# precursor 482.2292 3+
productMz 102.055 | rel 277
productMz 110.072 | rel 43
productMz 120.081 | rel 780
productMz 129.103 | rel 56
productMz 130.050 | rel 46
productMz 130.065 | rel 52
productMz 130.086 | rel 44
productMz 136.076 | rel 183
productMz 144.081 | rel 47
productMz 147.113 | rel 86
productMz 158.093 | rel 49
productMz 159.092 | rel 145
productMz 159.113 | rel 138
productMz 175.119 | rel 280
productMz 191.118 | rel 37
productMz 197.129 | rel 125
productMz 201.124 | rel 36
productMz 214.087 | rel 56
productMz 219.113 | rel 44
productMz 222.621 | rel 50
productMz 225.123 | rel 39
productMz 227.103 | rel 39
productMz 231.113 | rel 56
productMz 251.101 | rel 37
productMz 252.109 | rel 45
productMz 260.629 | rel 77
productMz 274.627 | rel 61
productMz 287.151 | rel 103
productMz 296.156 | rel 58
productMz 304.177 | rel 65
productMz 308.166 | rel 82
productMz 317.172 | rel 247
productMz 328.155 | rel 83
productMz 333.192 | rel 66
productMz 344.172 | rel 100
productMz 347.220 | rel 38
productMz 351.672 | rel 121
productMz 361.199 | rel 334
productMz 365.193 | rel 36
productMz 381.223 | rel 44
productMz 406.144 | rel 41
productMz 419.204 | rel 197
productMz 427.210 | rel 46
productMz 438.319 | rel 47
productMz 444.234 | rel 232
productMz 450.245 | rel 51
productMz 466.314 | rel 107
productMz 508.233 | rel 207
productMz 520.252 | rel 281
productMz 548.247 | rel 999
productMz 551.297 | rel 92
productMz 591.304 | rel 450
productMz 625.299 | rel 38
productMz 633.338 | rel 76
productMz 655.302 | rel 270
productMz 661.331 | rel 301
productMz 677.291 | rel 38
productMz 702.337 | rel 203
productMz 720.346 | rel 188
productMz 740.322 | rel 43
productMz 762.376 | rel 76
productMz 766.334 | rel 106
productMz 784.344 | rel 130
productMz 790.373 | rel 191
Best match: FRDEIEFM[+15.9949]WR [high, 99%]
Mods: oxidation on M8
Formula: C66H93N17O18S
Calculated mass: 1443.6605 Da
Precursor error: +3.6 ppm
Share of listed intensity explained: 70%
Bonds covered: 8 of 9
Source protein: Regulator of microtubule dynamics protein 2 (RMDN2, Q96LZ7)
Residues: 210-219
Observed mass: 1443.666 Da
Residues whose order the peaks leave open: F1-R2
Matched peaks: 548.247 b4+; 120.081 imm F; 591.304 y4-CH4SO+; 361.199 y2+; 661.331 b5+; 520.252 a4+; 175.119 y1+; 102.055 imm E; 655.302 y4+; 444.234 y3-CH4SO+; 508.233 y3+; 419.204 b3+; 790.373 b6+; 720.346 y5-CH4SO+; 159.092 imm W; 784.344 y5+; 766.334 y5-H2O+; 287.151 b2-NH3+; 344.172 y2-NH3+; 328.155 y4++; 633.338 a5+; 762.376 a6+; 304.177 b2+; 274.627 b4++; 296.156 y4-CH4SO++; 158.093 y1-NH3+; 144.081 b2-NH3++

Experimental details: The sample under study is from Homo sapiens. Sample details: method: Q Exactive, LC-MS/MS. The protein sample was treated with trypsin for digestion. The method of fragmentation was HCD.